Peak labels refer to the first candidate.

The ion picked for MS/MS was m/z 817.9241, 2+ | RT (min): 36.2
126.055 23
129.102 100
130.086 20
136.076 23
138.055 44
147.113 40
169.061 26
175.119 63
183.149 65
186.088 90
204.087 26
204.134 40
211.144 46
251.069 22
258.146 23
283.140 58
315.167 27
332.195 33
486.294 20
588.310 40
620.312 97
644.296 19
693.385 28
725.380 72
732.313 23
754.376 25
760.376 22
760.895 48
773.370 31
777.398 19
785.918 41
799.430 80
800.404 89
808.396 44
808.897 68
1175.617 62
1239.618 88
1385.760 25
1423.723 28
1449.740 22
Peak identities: 129.102 (y1-H2O) | 620.312 (y11 2+) | 186.088 (b2) | 1239.618 (y11) | 725.380 (y13 2+) | 1175.617 (y11-CH4SO) | 283.140 (b3) | 785.918 (parent-CH4SO 2+) | 588.310 (y11-CH4SO 2+) | 147.113 (y1) | 204.134 (y2) | 332.195 (y3) | 693.385 (y13-CH4SO 2+) | 315.167 (y3-NH3) | 169.061 (b2-NH3) | 1385.760 (y13-CH4SO) | 1449.740 (y13) | 130.086 (y1-NH3) | 777.398 (y7)
Sequence: GQPLPDHLQM[+15.9949]AVQGK, probability 0.99
PTMs: oxidation on M10
Calculated monoisotopic mass: 1633.8246 Da
Share of listed intensity explained: 53%
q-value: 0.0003
Source protein: SWI/SNF-related matrix-associated actin-dependent regulator of chromatin subfamily A member 4 (SMARCA4, P51532)
Species: Homo sapiens
Neutral mass: 1633.834 Da

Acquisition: Sample origin: Homo sapiens. Sample conditions: strain: HSkMC; material: skeletal muscle cells; genotype: overexpression of Flag-tagged cFeimin; treatment: adenoviral infection; bait Flag-cFeimin; time: 48 h differentiation; extract: anti-Flag (DYKDDDK) agarose pull-down; fraction: gel region 75-150 kDa. Enzymatic digestion was performed using trypsin. The fragmentation method was HCD, and the measurements were made on Orbitrap Fusion.